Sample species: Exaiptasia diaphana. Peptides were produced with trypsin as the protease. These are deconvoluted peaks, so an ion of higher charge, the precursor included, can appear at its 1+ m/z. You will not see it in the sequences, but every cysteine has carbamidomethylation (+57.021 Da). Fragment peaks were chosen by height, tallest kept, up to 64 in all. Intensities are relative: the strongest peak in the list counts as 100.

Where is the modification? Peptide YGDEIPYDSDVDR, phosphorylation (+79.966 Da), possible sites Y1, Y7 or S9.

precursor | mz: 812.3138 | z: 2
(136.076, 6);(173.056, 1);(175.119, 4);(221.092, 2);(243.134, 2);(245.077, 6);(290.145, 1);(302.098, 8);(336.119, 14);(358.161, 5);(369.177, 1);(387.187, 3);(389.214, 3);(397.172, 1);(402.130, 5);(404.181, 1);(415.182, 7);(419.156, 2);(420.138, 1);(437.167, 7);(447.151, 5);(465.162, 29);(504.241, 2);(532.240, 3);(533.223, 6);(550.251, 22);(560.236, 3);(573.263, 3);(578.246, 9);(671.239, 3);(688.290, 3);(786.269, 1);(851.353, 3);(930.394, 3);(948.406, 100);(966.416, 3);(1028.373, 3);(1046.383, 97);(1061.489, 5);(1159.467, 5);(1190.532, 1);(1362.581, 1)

The modification lies on S9, hence YGDEIPYDS(ph)DVDR. The fragment evidence, y5 at 671.239 and y6 at 786.269, agrees with S9 but not with Y7. Localization to S9 is in line with b3 at 336.119, b4 at 465.162 and y8 at 1046.383; localization to Y1 is not.

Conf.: 0.99
Fragment assignments: y8-H3PO4 = 948.406 | y8 = 1046.383 | b4 = 465.162 | a5 = 550.251 | b3 = 336.119 | b5 = 578.246 | int(GDE) = 302.098 | a4 = 437.167 | int(GDEI) = 415.182 | imm. Y = 136.076 | int(DE) = 245.077 | y9 = 1159.467 | b4-H2O = 447.151 | y9-H3PO4 = 1061.489 | int(DEI) = 358.161 | y1 = 175.119 | y7-H3PO4 = 851.353 | y6-H3PO4 = 688.290 | y3 = 389.214 | y8-H2O = 1028.373 | y5 = 671.239 | b5-H2O = 560.236 | y5-H3PO4 = 573.263 | y4 = 504.241 | int(EI) = 243.134 | b2 = 221.092 | y2 = 290.145 | int(GD) = 173.056 | y6 = 786.269 | y10-H3PO4 = 1190.532 | y12-H3PO4 = 1362.581